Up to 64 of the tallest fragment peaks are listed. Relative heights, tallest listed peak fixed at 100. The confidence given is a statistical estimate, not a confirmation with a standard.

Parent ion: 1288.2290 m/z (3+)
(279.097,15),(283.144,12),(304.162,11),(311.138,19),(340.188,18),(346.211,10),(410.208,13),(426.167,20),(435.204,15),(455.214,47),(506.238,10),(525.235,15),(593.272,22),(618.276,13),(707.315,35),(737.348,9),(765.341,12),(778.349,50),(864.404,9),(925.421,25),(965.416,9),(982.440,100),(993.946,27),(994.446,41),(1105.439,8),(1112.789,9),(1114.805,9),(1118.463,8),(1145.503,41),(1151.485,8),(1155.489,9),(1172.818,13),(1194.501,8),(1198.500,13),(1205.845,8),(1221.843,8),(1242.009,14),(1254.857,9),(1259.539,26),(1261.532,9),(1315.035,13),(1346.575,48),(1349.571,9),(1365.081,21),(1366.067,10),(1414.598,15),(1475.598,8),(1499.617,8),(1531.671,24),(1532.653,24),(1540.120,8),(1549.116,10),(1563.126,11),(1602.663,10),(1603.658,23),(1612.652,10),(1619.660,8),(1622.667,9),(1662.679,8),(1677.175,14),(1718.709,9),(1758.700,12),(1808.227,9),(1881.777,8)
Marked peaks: [(304.162, "y2 +ER"), (435.204, "y3 +M"), (506.238, "y4 +A"), (593.272, "y5 +S"), (707.315, "y6 +N"), (778.349, "y7 +A"), (925.421, "y8 +F"), (982.440, "y9 +G"), (1145.503, "y10 +Y"), (1259.539, "y11 +N"), (1346.575, "y12 +S"), (1531.671, "y14 +GQ"), (993.946, "y19^2+"), (279.097, "internal DY"), (283.144, "internal YF-CO"), (311.138, "internal YF"), (340.188, "internal PEL"), (346.211, "internal FVV"), (410.208, "internal YFV"), (426.167, "internal DYF"), (455.214, "internal PELD"), (525.235, "internal DYFV"), (618.276, "internal PELDY"), (765.341, "internal PELDYF"), (994.446, "y19^2+ isotope")]
Proposed sequence: EACPELDYFVVFSSVSCGRGNAGQSNYGFANSAMER, 90%
Precursor error: -4.4 ppm
Matched intensity: 61%
Protein match: Fatty acid synthase (FASN, P49327)

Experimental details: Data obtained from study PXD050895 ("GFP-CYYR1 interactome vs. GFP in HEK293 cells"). The sample under study is from Homo sapiens. Recorded for this sample: strain: HEK293; material: cell lysate; extract: GFP-Trap affinity pull-down. Proteins were subjected to digestion with trypsin. Measured on Q Exactive HF-X (HCD).